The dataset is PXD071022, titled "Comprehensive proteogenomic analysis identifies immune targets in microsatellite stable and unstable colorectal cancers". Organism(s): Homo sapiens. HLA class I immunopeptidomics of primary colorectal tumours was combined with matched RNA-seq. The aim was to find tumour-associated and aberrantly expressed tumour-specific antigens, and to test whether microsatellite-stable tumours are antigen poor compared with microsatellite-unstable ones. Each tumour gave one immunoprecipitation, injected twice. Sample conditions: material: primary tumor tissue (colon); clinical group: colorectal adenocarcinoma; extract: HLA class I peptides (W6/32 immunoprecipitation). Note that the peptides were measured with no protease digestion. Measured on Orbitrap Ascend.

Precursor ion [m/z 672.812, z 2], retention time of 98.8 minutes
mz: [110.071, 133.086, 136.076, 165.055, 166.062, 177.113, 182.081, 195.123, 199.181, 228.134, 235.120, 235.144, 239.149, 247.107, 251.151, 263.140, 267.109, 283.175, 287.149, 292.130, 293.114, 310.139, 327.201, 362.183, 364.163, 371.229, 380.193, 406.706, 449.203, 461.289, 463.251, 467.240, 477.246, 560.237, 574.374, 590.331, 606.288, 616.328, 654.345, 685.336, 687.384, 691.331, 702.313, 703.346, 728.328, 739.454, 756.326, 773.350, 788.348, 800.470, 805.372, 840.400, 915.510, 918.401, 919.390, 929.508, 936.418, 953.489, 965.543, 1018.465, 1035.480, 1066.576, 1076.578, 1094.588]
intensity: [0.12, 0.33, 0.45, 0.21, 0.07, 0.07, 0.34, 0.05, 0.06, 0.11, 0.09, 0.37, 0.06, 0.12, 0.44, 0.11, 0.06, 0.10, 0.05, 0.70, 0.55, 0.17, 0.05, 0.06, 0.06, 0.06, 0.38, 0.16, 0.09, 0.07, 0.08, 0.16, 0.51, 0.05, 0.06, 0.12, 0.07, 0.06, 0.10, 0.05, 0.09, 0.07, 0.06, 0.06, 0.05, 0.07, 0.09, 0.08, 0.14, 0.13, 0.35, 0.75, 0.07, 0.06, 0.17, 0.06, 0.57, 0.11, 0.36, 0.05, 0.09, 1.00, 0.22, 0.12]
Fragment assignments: y1 +Y at 182.081, y2 +Q at 310.139, b2 +YV at 263.140, b4 +AD at 449.203, b6 +LE at 691.331, b7 +N at 805.372, b8 +M at 936.418, b9 +V at 1035.480, y2-H2O at 292.130, y2-NH3 at 293.114, b7-NH3 at 788.348, b8-H2O at 918.401, b8-NH3 at 919.390, b9-NH3 at 1018.465, a2 at 235.144, Imm-Y at 136.076
ID: YVADLENMVQY - 0.99
Modifications: none; Elemental formula: C60H89N13O20S; Calculated mass: 1343.6068 Da; Matched intensity: 37%; Cleavages seen: 7 of 10; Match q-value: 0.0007; Source protein: E3 ubiquitin-protein ligase RNF146 (RNF146, Q9NTX7); Observed mass: 1343.609 Da; Residues the ladder does not order: Y1-V2, A3-D4, L5-E6
Probably mixed in: IHEPEPHILLF/2 at m/z 672.87, with b2 at 251.151, b3 at 380.193, b4 at 477.246, b5 at 606.288, b6 at 703.346, y6 at 739.454, b7 at 840.400, b8 at 953.489, y8 at 965.543, b9 at 1066.576, y9 at 1094.588